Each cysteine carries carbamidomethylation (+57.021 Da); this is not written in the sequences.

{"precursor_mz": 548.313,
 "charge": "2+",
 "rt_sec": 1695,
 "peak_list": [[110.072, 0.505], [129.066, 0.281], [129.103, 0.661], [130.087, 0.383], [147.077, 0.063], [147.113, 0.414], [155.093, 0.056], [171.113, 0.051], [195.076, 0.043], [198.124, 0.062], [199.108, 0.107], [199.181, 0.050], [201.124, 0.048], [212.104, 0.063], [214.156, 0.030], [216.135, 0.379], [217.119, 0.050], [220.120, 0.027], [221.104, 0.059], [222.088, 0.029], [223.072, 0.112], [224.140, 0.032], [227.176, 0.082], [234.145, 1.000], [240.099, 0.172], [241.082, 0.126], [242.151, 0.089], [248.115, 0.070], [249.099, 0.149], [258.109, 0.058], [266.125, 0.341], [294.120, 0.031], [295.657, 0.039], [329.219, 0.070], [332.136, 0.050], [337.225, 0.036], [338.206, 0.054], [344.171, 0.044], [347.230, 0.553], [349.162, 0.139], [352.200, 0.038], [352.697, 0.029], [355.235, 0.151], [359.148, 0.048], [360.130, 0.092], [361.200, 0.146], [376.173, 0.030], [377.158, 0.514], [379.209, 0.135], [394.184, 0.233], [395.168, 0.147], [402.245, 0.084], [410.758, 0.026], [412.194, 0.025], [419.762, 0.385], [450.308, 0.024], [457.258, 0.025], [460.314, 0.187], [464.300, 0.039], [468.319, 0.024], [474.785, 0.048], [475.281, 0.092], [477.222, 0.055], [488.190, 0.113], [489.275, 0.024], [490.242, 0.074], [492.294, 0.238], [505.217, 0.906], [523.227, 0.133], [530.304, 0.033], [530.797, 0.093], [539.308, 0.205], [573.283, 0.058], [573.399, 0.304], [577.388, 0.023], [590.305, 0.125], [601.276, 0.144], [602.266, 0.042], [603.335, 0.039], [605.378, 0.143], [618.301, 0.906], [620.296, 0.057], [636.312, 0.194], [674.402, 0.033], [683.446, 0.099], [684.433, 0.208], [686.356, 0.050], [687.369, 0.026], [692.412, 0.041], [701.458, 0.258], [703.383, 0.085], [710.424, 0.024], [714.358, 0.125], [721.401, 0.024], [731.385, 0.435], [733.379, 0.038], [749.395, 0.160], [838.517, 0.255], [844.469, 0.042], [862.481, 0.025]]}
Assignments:
  110.072 imm(H)
  129.103 y1-H2O
  130.087 y1-NH3
  147.113 y1
  199.181 internal LI-CO
  201.124 internal LS
  214.156 internal QL-CO
  216.135 y2-H2O
  217.119 y2-NH3
  227.176 internal LI
  234.145 y2
  240.099 b2-H2O
  241.082 b2-NH3
  242.151 internal QL
  258.109 b2
  266.125 internal QH
  329.219 y3-H2O
  347.230 y3
  355.235 internal QLI
  377.158 b3-H2O
  379.209 internal HQL
  394.184 internal QHQ
  395.168 b3
  410.758 y7-H2O^2
  419.762 y7^2
  460.314 y4
  468.319 internal QLIL
  474.785 y8-H2O^2
  475.281 y8-NH3^2
  492.294 internal HQLI
  505.217 b4-H2O
  523.227 b4
  539.308 precursor-H2O^2
  573.399 y5
  618.301 b5-H2O
  636.312 b5
  683.446 y6-H2O
  684.433 y6-NH3
  701.458 y6
  721.401 a6
  731.385 b6-H2O
  749.395 b6
  838.517 y7
  844.469 b7-H2O
  862.481 b7
Peptide candidates:
1. EQHQLILSK (prob. 99%)
Molecular formula: C48H82N14O15; Monoisotopic mass: 1094.6084 Da; Share of listed intensity explained: 76%; Bond coverage: 7 of 8; Protein match: Stromal membrane-associated protein 1 (SMAP1, Q8IYB5); Organism: Homo sapiens; Residues the ladder does not order: E1-Q2

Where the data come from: Organism: Homo sapiens. The peptide ions were fragmented by HCD.